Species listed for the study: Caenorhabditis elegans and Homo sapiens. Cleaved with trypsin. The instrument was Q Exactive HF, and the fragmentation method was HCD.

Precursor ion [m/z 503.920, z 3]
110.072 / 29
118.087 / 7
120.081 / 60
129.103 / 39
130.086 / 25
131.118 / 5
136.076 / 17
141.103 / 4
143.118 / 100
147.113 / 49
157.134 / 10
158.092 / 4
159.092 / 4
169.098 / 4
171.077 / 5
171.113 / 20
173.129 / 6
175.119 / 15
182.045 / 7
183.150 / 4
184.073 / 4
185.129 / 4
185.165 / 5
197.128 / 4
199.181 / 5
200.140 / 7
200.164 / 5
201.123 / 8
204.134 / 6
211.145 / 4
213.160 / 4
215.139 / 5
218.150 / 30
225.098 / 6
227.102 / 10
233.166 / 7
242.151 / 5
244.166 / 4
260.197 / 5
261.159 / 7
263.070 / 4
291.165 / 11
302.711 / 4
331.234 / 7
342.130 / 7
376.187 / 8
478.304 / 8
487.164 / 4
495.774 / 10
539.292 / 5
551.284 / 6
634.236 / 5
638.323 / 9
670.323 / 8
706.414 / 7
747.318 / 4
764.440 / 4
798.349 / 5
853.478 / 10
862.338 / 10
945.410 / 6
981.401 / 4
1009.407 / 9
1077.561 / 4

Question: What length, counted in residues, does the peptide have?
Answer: The peptide has 13 residues.

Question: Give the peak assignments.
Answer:
ion	m/z
y1 +K	147.113
y2 +A	218.150
y3 +L	331.234
y4 +F	478.304
y6 +LD	706.414
y7 +F	853.478
y8^2 +H	495.774
y9^2 +S	539.292
y11^2 +DM(ox)	670.323
b2 +AV	171.113
y1-18	129.103
y1-17	130.086
y2-18	200.140
y2-17	201.123
y11-64^2	638.323
a2	143.118
int(LA-28)	157.134
int(LA)	185.129
int(SH)	225.098
int(FL-28)	233.166
int(FL)	261.159
int(DM(ox))	263.070
int(FLD)	376.187
int(DM(ox)SH)	487.164
Imm-H	110.072
Imm-F	120.081

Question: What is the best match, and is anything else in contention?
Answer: AVDM(ox)SHFLDFLAK
Confidence: almost certain

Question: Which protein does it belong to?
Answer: SPK domain-containing protein (CELE_Y14H12B.2, Q9TYP8, Caenorhabditis elegans), residues 21 to 33.

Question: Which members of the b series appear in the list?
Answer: b2.

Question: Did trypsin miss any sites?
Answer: Missed sites: 0.

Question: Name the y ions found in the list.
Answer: y1, y2, y3, y4, y6, y7, y8, y9 and y11.